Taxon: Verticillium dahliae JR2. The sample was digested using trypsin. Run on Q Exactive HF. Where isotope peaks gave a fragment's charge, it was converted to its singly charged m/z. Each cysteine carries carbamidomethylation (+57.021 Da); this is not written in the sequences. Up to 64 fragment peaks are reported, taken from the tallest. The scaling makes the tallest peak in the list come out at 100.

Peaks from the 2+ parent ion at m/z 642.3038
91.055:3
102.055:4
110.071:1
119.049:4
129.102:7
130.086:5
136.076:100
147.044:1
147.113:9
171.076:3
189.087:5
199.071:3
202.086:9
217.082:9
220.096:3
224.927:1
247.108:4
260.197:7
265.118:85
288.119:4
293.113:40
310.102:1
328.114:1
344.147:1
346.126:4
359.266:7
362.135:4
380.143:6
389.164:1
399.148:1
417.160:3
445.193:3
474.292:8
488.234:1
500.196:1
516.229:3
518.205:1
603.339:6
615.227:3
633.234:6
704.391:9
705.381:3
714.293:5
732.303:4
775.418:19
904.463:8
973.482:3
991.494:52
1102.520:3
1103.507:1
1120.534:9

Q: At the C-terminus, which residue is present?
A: K = lysine.

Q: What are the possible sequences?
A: YESEATEDVIK 99%

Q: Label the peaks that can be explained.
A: 147.11 -> y1, 260.20 -> y2, 359.27 -> y3, 474.29 -> y4, 603.34 -> y5, 775.42 -> y7, 904.46 -> y8, 991.49 -> y9, 1120.53 -> y10, 293.11 -> b2, 380.14 -> b3, 129.10 -> y1-H2O, 130.09 -> y1-NH3, 973.48 -> y9-H2O, 1102.52 -> y10-H2O, 1103.51 -> y10-NH3, 362.14 -> b3-H2O, 265.12 -> a2, 189.09 -> ES-CO internal, 199.07 -> ES-H2O internal, 217.08 -> ES internal, 288.12 -> SEA internal, 328.11 -> ESE-H2O internal, 344.15 -> EDV internal, 346.13 -> ESE internal, 389.16 -> SEAT internal, 417.16 -> ESEA internal, 445.19 -> TEDV internal, 102.06 -> imm E, 136.08 -> imm Y

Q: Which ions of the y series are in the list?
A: y1, y2, y3, y4, y5, y7, y8, y9 and y10.

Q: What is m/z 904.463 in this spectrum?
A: m/z 904.463 is labelled y8, which refers to the last 8 residues (EATEDVIK), charge 1+.

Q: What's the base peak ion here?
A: The annotation at m/z 136.076 is imm Y, which stands for the immonium ion of tyrosine.

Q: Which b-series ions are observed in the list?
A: b2 and b3.